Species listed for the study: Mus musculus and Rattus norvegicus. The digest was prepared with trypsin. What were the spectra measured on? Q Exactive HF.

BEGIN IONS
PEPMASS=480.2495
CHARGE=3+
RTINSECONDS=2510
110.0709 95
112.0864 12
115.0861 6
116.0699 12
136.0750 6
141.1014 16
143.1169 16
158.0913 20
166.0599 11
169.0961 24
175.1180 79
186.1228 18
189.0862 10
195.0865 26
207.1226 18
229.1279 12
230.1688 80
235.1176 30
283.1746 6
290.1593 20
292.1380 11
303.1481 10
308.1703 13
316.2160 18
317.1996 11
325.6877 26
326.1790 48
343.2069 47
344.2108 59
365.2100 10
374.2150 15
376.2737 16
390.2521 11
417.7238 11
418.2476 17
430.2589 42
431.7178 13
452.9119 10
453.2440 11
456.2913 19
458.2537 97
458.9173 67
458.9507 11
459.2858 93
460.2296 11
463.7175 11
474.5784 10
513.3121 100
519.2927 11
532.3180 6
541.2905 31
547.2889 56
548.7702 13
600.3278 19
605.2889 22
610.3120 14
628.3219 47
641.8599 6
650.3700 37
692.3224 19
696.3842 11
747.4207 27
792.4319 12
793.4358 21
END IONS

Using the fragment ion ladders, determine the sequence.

Precursor m/z 480.2495, charge 3+, neutral mass 1437.727 Da.

The y-ion series, read from the C-terminus, with a start of 19.018 (water plus a proton):
y1 175.1180: +156.1002 = R
y3 343.2069: +168.0889 = maybe A + P; order not shown
y4 456.2913: +113.0844 = L/I
y5 513.3121: +57.0208 = G
y6 650.3700: +137.0579 = H
y7 747.4207: +97.0507 = P
From the final y ion to the full peptide (MH+): 691.31 = a gap, not read here

The b ladder begins at 1.007 (a proton) and is read from the N-terminus:
b1 344.2108: +343.2035 = N with the terminal +229.16
b2 458.2537: +114.0429 = N
b3 605.2889: +147.0352 = M(+15.99)
b4 692.3224: +87.0335 = S

That gives (+229.16)-NNM(+15.99)SPHGL[168.0889]R; these steps do not settle the rest. Each L may be isoleucine.

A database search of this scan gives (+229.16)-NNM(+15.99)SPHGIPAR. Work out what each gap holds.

168.0889 = PA (calculated 168.090)
Peptide mass: 1437.735 Da (calculated).

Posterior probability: 0.99
Fragment matches: Imm-H = 110.07, Imm-R-NH3 = 112.09, PA-CO internal = 141.10, y1-NH3 = 158.09, PA internal = 169.10, y1 = 175.12, HG internal = 195.09, PH-CO internal = 207.12, y2-NH3 = 229.13, intact tag = 230.17, PH internal = 235.12, PHG internal = 292.14, HGI internal = 308.17, a1 = 316.22, y6++ = 325.69, y3-NH3 = 326.18, y3 = 343.21, b1 = 344.21, y7++ = 374.22, a2 = 430.26, y4 = 456.29, b2 = 458.25, precursor-CH4SO+++ = 458.92, b6++ = 463.72, precursor-NH3+++ = 474.58, y5 = 513.31, b3-CH4SO = 541.29, b8++ = 548.77, b3 = 605.29, b4-CH4SO = 628.32, y6 = 650.37, b4 = 692.32, y7 = 747.42